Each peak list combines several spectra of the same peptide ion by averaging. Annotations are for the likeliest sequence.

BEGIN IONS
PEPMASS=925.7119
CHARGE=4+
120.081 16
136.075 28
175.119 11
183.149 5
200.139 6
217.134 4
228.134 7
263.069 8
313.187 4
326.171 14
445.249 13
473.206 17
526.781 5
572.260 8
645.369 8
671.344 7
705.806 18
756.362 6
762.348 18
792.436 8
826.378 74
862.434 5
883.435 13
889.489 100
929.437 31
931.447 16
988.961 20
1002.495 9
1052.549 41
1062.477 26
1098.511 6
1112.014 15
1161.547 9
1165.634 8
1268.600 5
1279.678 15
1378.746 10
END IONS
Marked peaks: 175.119 -> y1 +R; 645.369 -> y6; 792.436 -> y7 +F; 889.489 -> y8 +P; 445.249 -> y8^2+; 1052.549 -> y9 +Y; 526.781 -> y9^2+; 1165.634 -> y10 +L; 1279.678 -> y11 +N; 1378.746 -> y12 +V; 756.362 -> b7; 705.806 -> b12^2+; 762.348 -> b13^2+ +I; 826.378 -> b14^2+ +Q; 931.447 -> b16^2+ +PI; 988.961 -> b17^2+ +D; 1062.477 -> b18^2+ +M[Oxidation]; 1112.014 -> b19^2+ +V; 1161.547 -> b20^2+ +V; 883.435 -> b23^3+ +VNL; 200.139 -> internal-NL-CO; 228.134 -> internal-NL; 263.069 -> internal-DM[Oxidation]; 313.187 -> internal-VVN; 326.171 -> internal-PID; 473.206 -> internal-PIDM[Oxidation]; 671.344 -> internal-PIDM[Oxidation]VV; 120.081 -> immonium F; 136.075 -> immonium Y
Top hit: RGQDDAIMEEHQIQPIDM[Oxidation]VVVNLYPFAQTVAR (0.99)
Elemental formula: C161H255N45O51S2
Intensity explained: 88%
Cleavages seen: 16 of 31
Protein match: Bifunctional purine biosynthesis protein PurH (purH, P15639)
Stretches of unproven order: R1-I7, M8-Q12, P15-I16, A27-A31

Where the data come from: The sample derives from Escherichia coli. The experiment used HCD for fragmentation.